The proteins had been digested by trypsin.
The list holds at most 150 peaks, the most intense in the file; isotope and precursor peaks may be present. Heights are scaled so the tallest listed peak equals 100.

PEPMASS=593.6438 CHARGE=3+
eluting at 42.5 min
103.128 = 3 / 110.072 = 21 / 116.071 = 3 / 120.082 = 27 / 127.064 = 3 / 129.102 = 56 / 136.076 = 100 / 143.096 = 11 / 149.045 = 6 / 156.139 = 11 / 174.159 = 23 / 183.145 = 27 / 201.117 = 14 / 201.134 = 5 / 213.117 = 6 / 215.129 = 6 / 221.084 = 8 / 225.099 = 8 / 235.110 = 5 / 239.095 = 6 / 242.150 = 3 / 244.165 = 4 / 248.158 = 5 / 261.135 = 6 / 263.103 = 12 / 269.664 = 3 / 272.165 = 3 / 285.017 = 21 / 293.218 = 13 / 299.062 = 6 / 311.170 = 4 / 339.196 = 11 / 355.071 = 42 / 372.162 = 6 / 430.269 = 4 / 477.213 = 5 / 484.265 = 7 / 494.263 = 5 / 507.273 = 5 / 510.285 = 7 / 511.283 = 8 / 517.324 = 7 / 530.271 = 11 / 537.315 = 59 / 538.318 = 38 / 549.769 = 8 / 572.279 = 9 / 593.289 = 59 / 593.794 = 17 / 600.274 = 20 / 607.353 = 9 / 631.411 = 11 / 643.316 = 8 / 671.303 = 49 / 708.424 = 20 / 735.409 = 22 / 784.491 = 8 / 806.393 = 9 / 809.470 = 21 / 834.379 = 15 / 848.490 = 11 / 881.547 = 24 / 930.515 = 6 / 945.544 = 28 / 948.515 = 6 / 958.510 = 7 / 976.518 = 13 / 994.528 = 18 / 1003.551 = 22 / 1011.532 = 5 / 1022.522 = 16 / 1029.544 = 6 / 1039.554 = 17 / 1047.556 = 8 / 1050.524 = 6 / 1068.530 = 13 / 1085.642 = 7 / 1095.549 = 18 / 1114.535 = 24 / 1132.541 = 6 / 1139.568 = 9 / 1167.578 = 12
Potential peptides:
- HSEFVAYPIQLM[+15.9949]VTK 99%
Modified residues: oxidation on M12
Elemental formula: C82H127N19O23S
Monoisotopic mass: 1777.9073 Da
Explained intensity: 36%
Backbone bonds with an ion: 9 of 14
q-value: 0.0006
Measured neutral mass: 1777.910 Da
Fragment ions:
110.072,immonium H
116.071,y2-NH3 2+
120.082,immonium F
129.102,y1-H2O
136.076,immonium Y
225.099,b2
248.158,y2
430.269,y4-CH4SO
494.263,y4
572.279,a5
600.274,b5
607.353,y5
643.316,a6
671.303,b6
735.409,y6
784.491,y7-CH4SO
834.379,b7
848.490,y7
881.547,y8-CH4SO
945.544,y8